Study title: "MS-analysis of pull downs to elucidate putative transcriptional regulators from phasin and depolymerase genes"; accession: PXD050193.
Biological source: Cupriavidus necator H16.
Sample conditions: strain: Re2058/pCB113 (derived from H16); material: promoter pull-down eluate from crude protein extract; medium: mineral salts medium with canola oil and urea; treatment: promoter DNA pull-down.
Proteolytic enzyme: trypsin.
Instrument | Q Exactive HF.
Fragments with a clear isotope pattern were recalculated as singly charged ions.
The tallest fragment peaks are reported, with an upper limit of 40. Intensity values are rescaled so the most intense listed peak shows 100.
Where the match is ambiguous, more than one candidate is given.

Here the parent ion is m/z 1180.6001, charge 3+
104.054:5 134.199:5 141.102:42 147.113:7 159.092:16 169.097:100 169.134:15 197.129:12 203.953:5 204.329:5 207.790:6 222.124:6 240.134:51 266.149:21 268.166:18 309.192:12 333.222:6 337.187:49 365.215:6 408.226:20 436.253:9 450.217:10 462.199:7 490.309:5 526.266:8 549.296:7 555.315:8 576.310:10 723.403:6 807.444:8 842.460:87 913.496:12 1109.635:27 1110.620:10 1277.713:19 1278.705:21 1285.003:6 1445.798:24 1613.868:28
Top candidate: SSWTPATANALC[Carbamidomethyl]DGALAPAAPAPAPAPVAPPVVSSEK
Match confidence: probable
PTMs: carbamidomethylation on C12; Theoretical neutral mass: 3538.7766 Da; Mass error: +0.5 ppm; Cleavages seen: 10 of 36; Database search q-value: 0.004; Protein match: OmpA family protein (H16_A0788, Q0KDI6); Location: 57-93; Observed mass: 3538.778 Da
Ion assignments:
104.054 5 ?
134.199 5 ?
141.102 42 ?
147.113 7 y1
159.092 16 imm(W)
169.097 100 ?
169.134 15 ?
197.129 12 ?
203.953 5 ?
204.329 5 ?
207.790 6 ?
222.124 6 ?
240.134 51 int APA
266.149 21 int PAP
268.166 18 int APV
309.192 12 ?
333.222 6 ?
337.187 49 int PAAP
365.215 6 int PAPV
408.226 20 int PAAPA
436.253 9 int PAPVA
450.217 10 y4
462.199 7 b4
490.309 5 ?
526.266 8 ?
549.296 7 y5
555.315 8 y11++
576.310 10 ?
723.403 6 y15++
807.444 8 y17++
842.460 87 y8
913.496 12 y9
1109.635 27 y11
1110.620 10 ?
1277.713 19 y13
1278.705 21 ?
1285.003 6 ?
1445.798 24 y15
1613.868 28 y17